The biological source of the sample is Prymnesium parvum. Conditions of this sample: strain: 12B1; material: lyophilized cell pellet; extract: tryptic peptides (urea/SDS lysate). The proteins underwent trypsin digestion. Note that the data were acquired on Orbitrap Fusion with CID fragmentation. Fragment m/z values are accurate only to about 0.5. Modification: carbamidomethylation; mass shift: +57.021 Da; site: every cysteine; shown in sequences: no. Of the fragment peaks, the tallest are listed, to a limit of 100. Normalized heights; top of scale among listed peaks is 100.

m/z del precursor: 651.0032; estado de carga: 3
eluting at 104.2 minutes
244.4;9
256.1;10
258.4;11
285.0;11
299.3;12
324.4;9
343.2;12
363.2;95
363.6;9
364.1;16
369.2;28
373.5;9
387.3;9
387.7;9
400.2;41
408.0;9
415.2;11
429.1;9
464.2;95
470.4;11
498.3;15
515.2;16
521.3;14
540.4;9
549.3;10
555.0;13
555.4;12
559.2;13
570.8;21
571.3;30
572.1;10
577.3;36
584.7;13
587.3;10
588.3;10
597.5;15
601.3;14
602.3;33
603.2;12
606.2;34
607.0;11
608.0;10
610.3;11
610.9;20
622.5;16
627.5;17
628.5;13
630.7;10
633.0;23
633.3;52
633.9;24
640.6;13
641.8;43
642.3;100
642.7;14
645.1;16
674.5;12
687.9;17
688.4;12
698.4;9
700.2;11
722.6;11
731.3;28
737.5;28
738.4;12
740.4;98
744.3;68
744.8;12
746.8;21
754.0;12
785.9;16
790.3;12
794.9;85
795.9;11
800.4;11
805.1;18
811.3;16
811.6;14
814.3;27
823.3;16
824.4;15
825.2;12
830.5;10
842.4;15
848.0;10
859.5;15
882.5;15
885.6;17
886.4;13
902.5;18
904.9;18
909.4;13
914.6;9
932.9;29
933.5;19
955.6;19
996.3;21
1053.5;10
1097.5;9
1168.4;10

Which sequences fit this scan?
* AALSGTAAQALGGAAYLTGMR | high, 99%

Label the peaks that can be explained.
363.2 y3+, 464.2 y4+, 577.3 y5+, 740.4 y6+, 882.5 y8+, 555.4 y11++, 805.1 y17++, 904.9 y19++, 343.2 b4+, 400.2 b5+, 842.4 b10+, 571.3 b14++, 606.2 b15++, 687.9 b16++, 744.3 b17++, 794.9 b18++

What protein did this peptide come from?
Uncharacterized protein (AB1Y20_004808, A0AB34J090), residues 130 to 150.

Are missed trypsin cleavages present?
There are none.